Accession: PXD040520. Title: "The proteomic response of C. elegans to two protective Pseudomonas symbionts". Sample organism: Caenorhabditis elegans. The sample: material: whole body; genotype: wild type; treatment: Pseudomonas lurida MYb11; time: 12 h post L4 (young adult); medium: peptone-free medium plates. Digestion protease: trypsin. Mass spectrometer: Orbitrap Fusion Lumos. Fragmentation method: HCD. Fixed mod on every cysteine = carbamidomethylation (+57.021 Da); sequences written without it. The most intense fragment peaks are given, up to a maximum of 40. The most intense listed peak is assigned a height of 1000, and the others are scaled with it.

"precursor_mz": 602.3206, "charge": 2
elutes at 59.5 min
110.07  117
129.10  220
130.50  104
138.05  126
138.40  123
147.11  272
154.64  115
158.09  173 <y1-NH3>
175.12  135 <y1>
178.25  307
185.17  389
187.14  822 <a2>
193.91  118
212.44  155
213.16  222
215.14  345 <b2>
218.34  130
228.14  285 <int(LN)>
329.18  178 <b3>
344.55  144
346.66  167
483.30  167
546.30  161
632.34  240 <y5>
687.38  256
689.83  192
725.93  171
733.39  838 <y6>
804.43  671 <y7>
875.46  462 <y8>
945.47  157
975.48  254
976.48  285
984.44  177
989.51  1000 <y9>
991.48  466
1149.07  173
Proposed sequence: TLNAATTENLR
Confidence in the match: firm
Next best: n/a
PTMs: none
Formula: C49H86N16O19
Monoisotopic mass: 1202.6255 Da
Error: +0.9 ppm
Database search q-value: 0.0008
Protein: DNA-directed RNA polymerase subunit (rpoa-1, G5ED21)
Taxon: Caenorhabditis elegans